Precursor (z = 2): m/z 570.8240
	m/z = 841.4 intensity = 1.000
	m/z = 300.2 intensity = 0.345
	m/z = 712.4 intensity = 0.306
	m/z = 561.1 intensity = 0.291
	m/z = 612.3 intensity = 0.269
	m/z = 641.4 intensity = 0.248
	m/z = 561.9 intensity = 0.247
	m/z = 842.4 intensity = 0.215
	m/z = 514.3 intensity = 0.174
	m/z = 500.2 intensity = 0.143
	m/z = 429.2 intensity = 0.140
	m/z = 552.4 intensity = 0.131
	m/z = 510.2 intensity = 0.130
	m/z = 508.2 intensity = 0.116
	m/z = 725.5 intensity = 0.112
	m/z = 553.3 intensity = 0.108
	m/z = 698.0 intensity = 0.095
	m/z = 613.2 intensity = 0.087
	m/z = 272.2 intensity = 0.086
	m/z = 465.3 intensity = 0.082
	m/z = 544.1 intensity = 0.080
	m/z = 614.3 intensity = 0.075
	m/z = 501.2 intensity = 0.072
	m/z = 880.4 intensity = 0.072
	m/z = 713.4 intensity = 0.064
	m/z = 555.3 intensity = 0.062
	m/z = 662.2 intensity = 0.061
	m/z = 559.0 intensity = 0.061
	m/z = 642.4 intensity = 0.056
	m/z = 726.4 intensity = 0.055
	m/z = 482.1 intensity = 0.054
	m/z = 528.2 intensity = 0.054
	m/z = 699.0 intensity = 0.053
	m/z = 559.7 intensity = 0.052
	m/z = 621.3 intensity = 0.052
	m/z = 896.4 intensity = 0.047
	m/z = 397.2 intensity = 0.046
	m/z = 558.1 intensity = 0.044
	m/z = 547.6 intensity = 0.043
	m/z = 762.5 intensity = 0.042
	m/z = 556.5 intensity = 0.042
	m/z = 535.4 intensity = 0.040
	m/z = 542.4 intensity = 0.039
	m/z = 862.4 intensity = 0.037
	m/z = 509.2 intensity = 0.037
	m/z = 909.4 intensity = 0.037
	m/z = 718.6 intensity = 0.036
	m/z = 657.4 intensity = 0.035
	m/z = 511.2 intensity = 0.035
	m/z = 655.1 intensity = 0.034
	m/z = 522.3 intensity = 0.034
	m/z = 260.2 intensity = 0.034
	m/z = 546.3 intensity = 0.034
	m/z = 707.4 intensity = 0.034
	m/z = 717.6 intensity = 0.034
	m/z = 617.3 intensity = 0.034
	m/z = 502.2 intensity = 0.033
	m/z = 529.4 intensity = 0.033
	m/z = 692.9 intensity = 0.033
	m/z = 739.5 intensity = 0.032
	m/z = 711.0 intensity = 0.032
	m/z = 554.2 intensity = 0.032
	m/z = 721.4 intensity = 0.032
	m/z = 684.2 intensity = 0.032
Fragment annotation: 641.4 [y6] | 712.4 [y7] | 841.4 [y8] | 514.3 [y9++] | 300.2 [b2] | 429.2 [b3] | 500.2 [b4] | 272.2 [a2] | 642.4 [y6 isotope] | 713.4 [y7 isotope] | 842.4 [y8 isotope]
Match: IWEAPNVIAK
Confidence in the match: very strong
Calculated mass: 1139.6339 Da
Intensity explained: 44%
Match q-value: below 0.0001
Observed mass: 1139.633 Da
Residues whose order the peaks leave open: P5-K10

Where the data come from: Sampled organism(s): Magallana gigas. Recorded for this sample: material: gill mitochondria; extract: phosphoprotein-enriched mitochondrial proteins. Proteins were proteolysed with trypsin. Fragmented by CID. MS2 resolution: low (0.5 m/z tolerance).